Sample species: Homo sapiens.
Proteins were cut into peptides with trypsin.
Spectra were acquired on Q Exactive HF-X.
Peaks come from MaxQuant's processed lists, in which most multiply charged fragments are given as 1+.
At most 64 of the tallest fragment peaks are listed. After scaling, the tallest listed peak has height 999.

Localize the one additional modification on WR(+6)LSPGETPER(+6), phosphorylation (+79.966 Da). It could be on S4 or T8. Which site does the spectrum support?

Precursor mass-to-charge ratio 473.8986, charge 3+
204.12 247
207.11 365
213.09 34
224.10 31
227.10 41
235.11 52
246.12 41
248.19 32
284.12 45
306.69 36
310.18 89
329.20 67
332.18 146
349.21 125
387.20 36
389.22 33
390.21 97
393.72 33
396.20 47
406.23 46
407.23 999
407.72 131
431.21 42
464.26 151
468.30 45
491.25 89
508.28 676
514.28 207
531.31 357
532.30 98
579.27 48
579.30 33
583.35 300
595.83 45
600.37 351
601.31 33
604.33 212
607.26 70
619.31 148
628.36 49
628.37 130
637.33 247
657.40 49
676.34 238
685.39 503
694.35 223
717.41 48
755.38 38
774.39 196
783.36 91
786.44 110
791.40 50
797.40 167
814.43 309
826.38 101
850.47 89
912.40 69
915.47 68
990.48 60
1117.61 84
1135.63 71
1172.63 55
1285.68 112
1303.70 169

Compatible with y4 at 508.28, y5 at 637.33 and y6 at 694.35: S4. Not compatible: T8. The position is S4, as in WR(+6)LS(ph)PGETPER(+6).

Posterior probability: 0.99
Ions assigned:
| m/z | ion |
|---|---|
| 204.12 | y3^2+ |
| 227.10 | int. PE |
| 284.12 | int. PGE |
| 310.18 | y2 |
| 332.18 | b2-NH3 |
| 349.21 | b2 |
| 387.20 | y7-H2O^2+ |
| 389.22 | y3-H2O |
| 390.21 | y3-NH3 |
| 396.20 | y7^2+ |
| 407.23 | y3 |
| 407.72 | b7-H3PO4^2+ |
| 508.28 | y4 |
| 531.31 | b4-H3PO4 |
| 619.31 | y5-H2O |
| 628.37 | b5-H3PO4 |
| 637.33 | y5 |
| 676.34 | y6-H2O |
| 685.39 | b6-H3PO4 |
| 694.35 | y6 |
| 755.38 | a6 |
| 783.36 | b6 |
| 791.40 | y7 |
| 814.43 | b7-H3PO4 |
| 912.40 | b7 |
| 915.47 | b8-H3PO4 |
| 1135.63 | y10-H3PO4 |